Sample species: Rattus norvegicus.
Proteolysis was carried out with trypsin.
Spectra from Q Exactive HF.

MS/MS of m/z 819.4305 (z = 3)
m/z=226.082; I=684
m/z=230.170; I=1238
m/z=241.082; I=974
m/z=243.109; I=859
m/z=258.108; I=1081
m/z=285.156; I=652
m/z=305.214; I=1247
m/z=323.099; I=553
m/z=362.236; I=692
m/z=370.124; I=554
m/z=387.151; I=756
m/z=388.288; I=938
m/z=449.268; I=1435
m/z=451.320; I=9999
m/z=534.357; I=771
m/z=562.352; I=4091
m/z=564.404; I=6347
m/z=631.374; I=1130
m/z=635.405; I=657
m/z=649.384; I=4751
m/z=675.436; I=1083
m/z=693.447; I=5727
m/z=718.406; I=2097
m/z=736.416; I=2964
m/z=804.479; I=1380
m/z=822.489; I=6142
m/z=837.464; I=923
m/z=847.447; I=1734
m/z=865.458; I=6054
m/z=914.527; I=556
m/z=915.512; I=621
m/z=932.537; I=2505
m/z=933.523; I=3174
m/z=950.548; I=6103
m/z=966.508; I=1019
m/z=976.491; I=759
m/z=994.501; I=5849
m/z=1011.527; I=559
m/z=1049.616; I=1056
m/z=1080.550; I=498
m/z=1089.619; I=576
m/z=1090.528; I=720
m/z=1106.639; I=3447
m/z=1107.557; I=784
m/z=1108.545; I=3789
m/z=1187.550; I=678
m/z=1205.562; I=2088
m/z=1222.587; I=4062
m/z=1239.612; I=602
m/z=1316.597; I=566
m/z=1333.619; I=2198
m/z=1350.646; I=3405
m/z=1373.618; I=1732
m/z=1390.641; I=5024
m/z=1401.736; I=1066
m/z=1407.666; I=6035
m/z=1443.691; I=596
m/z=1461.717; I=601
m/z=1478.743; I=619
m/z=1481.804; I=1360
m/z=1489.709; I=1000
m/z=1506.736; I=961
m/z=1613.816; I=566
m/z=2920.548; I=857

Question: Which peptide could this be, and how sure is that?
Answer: [TMTpro]-GSLSSEENNQGVQEELK[TMTpro] (almost certain, 99%)

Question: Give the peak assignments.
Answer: 243.109 int(NQ), 258.108 int(QE), 285.156 int(QGV), 305.214 cleaved tag, 362.236 b1, 387.151 int(QEE), 449.268 b2, 451.320 y1, 534.357 a3, 562.352 b3, 564.404 y2, 631.374 b4-H2O, 649.384 b4, 675.436 y3-H2O, 693.447 y3, 718.406 b5-H2O, 736.416 b5, 804.479 y4-H2O, 822.489 y4, 837.464 a6, 847.447 b6-H2O, 865.458 b6, 932.537 y5-H2O, 933.523 y5-NH3, 950.548 y5, 966.508 a7, 976.491 b7-H2O, 994.501 b7, 1049.616 y6, 1080.550 a8, 1089.619 y7-NH3, 1090.528 b8-H2O, 1106.639 y7, 1108.545 b8, 1205.562 b9-NH3, 1222.587 b9, 1333.619 b10-NH3, 1350.646 b10, 1390.641 b11-NH3, 1407.666 b11, 1478.743 a12, 1489.709 b12-NH3, 1506.736 b12

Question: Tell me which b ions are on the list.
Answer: b1, b2, b3, b4, b5, b6, b7, b8, b9, b10, b11 and b12.

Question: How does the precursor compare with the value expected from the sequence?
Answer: Calculation gives m/z 819.4302, hence an error of +0.4 ppm.